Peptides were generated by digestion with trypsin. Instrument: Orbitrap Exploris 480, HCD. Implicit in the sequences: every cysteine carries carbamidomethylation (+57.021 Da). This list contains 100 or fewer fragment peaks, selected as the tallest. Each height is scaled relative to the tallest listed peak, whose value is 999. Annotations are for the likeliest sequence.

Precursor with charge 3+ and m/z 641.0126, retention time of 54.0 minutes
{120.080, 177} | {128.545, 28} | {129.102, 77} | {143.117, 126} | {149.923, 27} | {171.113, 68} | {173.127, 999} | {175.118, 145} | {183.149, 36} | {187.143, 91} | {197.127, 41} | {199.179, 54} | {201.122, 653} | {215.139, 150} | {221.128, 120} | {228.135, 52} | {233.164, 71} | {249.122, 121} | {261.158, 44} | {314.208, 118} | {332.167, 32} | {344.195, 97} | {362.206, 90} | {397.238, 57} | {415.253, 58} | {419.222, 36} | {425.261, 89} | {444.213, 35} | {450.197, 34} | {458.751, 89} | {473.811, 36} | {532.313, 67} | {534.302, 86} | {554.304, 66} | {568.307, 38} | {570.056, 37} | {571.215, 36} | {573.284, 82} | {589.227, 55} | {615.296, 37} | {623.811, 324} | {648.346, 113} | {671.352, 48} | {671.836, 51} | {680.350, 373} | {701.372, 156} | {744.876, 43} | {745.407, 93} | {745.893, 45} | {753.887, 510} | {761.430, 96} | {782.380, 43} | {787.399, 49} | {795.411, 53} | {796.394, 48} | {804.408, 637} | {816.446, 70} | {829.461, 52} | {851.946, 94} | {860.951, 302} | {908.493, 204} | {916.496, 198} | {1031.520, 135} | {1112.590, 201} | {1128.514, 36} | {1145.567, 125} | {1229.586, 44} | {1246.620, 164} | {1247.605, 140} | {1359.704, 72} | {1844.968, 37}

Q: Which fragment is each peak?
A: 175.118 is y1 +R, 425.261 is y3 +LH, 554.304 is y4 +E, 701.372 is y5 +F, 829.461 is y6 +K, 916.496 is y7 +S, 458.751 is y7(2+), 1031.520 is y8 +D, 1145.567 is y9 +N, 573.284 is y9(2+), 1246.620 is y10 +T, 623.811 is y10(2+), 1359.704 is y11 +L, 680.350 is y11(2+), 753.887 is y12(2+) +F, 804.408 is y13(2+) +T, 860.951 is y14(2+) +L, 201.122 is b2 +SL, 314.208 is b3 +L, 415.253 is b4 +T, 1229.586 is y10-NH3, 615.296 is y10-NH3(2+), 671.352 is y11-H2O(2+), 671.836 is y11-NH3(2+), 744.876 is y12-H2O(2+), 795.411 is y13-H2O(2+), 851.946 is y14-H2O(2+), 908.493 is y15-H2O(2+), 397.238 is b4-H2O, 173.127 is a2, 187.143 is internal LT-CO, 197.127 is internal LT-H2O, 215.139 is internal LT, 221.128 is internal TF-CO, 233.164 is internal FL-CO, 249.122 is internal TF, 261.158 is internal FL, 344.195 is internal LTF-H2O, 362.206 is internal LTF, 120.080 is imm. F

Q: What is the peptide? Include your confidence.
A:
1. SLLTFLTNDSKFELHR: high

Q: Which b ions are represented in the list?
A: b2, b3 and b4.